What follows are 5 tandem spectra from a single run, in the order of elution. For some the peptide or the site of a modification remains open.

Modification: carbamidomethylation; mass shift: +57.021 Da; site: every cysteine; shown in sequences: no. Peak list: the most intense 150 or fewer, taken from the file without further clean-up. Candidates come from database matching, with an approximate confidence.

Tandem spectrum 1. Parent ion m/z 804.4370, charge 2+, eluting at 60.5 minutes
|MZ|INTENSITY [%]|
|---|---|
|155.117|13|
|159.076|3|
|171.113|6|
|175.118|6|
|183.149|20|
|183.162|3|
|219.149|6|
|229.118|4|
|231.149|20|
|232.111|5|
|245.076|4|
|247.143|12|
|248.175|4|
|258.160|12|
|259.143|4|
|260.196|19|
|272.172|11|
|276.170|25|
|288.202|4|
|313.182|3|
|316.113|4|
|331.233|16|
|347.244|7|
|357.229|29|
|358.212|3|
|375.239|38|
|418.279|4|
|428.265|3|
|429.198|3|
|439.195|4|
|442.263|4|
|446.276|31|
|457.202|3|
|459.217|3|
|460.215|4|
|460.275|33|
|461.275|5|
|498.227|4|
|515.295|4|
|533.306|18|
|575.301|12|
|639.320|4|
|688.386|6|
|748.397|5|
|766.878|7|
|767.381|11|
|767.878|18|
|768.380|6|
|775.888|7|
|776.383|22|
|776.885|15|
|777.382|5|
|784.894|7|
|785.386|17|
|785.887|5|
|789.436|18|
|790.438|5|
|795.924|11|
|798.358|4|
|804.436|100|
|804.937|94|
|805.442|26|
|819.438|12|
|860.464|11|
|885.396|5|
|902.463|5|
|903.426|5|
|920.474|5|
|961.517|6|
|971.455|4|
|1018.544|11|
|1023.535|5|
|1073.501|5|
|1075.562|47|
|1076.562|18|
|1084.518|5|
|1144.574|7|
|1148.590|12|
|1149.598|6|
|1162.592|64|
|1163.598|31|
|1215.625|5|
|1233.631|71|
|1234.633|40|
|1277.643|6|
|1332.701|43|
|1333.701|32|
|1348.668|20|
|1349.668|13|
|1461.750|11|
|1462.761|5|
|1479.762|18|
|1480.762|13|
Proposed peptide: unknown

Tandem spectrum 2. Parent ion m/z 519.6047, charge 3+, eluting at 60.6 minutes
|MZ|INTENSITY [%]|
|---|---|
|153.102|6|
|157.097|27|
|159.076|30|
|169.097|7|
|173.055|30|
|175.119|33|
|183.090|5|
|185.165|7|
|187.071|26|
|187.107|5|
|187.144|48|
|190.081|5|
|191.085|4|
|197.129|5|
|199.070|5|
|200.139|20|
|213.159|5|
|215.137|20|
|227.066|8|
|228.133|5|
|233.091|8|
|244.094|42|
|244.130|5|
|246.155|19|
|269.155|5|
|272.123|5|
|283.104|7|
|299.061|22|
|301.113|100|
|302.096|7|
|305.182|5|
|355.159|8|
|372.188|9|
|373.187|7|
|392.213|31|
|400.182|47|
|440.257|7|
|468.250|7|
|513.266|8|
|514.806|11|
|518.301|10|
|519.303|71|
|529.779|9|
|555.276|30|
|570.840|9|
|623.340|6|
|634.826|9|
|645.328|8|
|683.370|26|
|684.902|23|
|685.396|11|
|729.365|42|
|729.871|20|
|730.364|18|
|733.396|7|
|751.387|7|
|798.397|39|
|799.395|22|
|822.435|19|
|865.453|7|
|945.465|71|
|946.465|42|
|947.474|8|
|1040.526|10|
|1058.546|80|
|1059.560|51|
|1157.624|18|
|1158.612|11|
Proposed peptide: no reliable match

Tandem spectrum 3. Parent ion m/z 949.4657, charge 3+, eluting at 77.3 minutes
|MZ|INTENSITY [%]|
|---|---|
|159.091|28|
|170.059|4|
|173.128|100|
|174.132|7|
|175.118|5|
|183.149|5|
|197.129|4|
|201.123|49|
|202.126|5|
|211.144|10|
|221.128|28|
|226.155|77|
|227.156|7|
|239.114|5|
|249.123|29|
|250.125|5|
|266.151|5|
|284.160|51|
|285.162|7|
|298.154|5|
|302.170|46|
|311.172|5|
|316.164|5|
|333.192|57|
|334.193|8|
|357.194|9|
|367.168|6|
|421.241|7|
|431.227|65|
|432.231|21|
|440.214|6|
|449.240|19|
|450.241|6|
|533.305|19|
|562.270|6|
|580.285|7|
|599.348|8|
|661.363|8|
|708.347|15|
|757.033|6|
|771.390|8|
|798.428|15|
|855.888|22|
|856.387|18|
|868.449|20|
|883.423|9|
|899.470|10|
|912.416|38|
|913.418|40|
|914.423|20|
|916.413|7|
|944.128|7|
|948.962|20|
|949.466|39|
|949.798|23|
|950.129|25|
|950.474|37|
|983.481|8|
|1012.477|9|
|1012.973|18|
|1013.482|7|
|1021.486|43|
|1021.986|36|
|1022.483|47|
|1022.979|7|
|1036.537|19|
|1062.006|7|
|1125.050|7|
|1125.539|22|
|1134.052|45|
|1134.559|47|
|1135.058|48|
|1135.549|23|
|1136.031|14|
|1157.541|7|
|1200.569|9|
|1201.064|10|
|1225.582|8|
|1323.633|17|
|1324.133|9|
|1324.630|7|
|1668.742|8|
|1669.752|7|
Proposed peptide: not identified

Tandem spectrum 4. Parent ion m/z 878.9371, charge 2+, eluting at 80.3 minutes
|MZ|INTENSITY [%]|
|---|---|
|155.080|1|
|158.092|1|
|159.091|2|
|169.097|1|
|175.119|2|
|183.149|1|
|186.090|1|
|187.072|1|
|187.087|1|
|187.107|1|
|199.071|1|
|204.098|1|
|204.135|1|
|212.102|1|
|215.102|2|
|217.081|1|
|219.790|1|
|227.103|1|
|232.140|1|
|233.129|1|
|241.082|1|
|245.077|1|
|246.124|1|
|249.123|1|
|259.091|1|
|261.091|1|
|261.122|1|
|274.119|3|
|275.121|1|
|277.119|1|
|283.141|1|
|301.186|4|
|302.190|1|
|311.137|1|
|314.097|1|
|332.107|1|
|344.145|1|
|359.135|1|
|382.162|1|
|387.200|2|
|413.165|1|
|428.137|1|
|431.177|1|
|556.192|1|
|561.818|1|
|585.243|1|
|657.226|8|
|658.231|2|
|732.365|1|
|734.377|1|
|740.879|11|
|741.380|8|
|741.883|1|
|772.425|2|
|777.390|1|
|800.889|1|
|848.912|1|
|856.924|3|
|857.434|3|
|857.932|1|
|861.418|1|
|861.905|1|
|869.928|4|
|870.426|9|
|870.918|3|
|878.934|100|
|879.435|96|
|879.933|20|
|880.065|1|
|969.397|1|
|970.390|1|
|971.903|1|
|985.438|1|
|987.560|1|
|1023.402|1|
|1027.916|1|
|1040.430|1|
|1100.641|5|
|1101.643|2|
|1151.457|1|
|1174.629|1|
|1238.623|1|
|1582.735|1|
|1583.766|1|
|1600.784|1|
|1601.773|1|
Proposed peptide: FEWGDLSKPTTLQGR and a sodium ion in place of a proton (+21.982 Da), position not fixed by the fragments - toss-up, 40%
Fragment ions:
y1-NH3: 158.092
W immonium: 159.091
y1: 175.119
y2: 232.140
a2: 249.123
b2: 277.119
b5: 657.226
b5 M+1: 658.231
y13-NH3++: 732.365
y13++: 740.879
y13++ M+1: 741.380
y13++ M+2: 741.883
y7: 772.425
p-H2O++: 869.928
p-NH3++: 870.426
p++: 878.934
p++ M+1: 879.435
p++ M+2: 879.933
b8: 985.438
y9: 987.560
y10: 1100.641
y10 M+1: 1101.643
b14: 1582.735

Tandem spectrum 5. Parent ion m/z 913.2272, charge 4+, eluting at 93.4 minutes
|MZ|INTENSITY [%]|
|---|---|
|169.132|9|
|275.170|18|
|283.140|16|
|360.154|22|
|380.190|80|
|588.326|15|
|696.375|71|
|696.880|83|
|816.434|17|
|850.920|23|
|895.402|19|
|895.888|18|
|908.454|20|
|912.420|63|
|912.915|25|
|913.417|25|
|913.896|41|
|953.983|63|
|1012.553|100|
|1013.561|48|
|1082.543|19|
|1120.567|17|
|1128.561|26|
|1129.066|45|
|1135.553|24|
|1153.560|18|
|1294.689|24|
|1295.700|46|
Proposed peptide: ELM[Oxidation]VQVHDTVPHTVNVVTAGNPPGQPVEVALEAGK selected as M+1 - toss-up, 55%
Fragment ions:
y3: 275.170
internal PPGQ: 380.190
y6: 588.326
y14++: 696.375
y14++ M+1: 696.880
y8: 816.434
b16++: 908.454
y10: 1012.553
y10 M+1: 1013.561
b31+++: 1082.543
b21-H2O++: 1120.567
y13: 1294.689
y13 M+1: 1295.700

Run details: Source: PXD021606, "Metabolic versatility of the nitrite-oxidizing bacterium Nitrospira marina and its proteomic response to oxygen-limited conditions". The sample was obtained from Nitrospira marina Nb-295. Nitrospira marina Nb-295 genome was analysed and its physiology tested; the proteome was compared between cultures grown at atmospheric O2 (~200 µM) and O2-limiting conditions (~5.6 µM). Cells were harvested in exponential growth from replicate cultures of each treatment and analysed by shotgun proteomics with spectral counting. Filtered fixed cells lysed in SDS buffer; tube-gel trypsin digestion with reduction/alkylation; nanoLC C18 160 min gradient on Q Exactive Orbitrap, data-dependent top 15 MS/MS, m/z 380-1580. enzyme=trypsin. Mass spectrometer: Q Exactive.